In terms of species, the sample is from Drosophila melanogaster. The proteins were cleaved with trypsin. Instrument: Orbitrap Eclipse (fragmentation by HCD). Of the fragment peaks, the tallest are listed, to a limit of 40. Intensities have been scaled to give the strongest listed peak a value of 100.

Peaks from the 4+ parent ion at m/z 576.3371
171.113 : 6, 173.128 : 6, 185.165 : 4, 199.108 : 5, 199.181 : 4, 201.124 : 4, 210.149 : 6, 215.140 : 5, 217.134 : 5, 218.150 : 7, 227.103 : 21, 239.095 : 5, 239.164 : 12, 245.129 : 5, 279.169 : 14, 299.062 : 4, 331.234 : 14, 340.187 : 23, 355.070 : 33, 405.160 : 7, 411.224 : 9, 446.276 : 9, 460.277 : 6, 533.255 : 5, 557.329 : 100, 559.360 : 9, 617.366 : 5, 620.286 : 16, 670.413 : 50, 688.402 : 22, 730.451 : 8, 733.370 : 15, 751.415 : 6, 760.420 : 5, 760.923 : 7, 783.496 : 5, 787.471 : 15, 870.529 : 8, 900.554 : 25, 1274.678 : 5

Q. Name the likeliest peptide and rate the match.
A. {"GIKFLEVIKPFC(cam)SILPEIAK": 0.99}

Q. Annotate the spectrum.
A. 557.329 = y5; 670.413 = y6; 900.554 = b8; 340.187 = internal LPE; 688.402 = b6; 227.103 = internal PE; 787.471 = b7; 279.169 = y5 2+; 331.234 = y3; 446.276 = b4; 559.360 = b5; 411.224 = internal PEIA; 870.529 = y8; 405.160 = internal PFC(cam); 760.923 = b13 2+ iso1; 218.150 = y2; 751.415 = b13-H2O 2+; 460.277 = y4; 171.113 = b2; 1274.678 = y11; 199.108 = internal PE-CO; 760.420 = b13 2+; 217.134 = internal PF-CO; 783.496 = y7; 245.129 = internal PF; 533.255 = internal KPFC(cam); 201.124 = y2-NH3

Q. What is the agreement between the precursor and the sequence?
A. By calculation the m/z is 576.3365, which means an error of +1.0 ppm.